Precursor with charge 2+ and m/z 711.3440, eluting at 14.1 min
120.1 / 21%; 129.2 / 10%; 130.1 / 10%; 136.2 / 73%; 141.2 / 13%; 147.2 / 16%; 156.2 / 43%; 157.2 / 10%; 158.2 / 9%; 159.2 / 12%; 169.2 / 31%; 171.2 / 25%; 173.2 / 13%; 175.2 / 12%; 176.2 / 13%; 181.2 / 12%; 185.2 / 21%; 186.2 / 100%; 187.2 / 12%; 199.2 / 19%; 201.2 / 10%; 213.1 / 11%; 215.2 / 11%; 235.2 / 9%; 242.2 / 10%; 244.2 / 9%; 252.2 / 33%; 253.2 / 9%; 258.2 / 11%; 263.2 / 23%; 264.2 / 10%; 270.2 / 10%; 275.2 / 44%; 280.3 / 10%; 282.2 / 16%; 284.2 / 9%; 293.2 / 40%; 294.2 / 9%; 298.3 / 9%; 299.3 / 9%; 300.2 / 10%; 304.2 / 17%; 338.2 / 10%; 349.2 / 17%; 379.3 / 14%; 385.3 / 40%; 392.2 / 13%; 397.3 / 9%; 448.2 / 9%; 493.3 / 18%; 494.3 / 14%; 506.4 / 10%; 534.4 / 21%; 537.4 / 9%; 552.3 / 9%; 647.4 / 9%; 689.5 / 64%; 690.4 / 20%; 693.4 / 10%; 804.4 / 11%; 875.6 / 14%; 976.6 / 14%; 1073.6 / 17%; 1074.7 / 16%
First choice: ANYPTADPVTVHH (0.99)
Modified residues: none
Molecular formula: C63H92N18O20
Theoretical neutral mass: 1420.6735 Da
Mass error: -0.1 ppm
Matched intensity: 45%
Bonds covered: 10 of 12
Protein: Large ribosomal subunit protein eL6 (409479, A0A7M7GLH5)
Position in protein: 99-111
Taxon: Apis mellifera
Observed mass: 1420.673 Da
Cleavage: one end was not made by the enzyme
Fragment annotation: 156.2 (y1) | 293.2 (y2) | 392.2 (y3) | 493.3 (y4) | 689.5 (y6) | 804.4 (y7) | 875.6 (y8) | 976.6 (y9) | 1073.6 (y10) | 537.4 (y10^2+) | 186.2 (b2) | 349.2 (b3) | 275.2 (y2-H2O) | 169.2 (b2-NH3) | 136.2 (imm Y) | 690.4 (y6 isotope)

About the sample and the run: The sample originates from Apis mellifera. Conditions of this sample: material: hemocytes; extract: cell-surface tryptic shaving peptides. Proteolytic enzyme: trypsin. The instrument was Orbitrap Exploris 240, and the fragmentation method was HCD. Fragment m/z values are accurate only to about 0.5.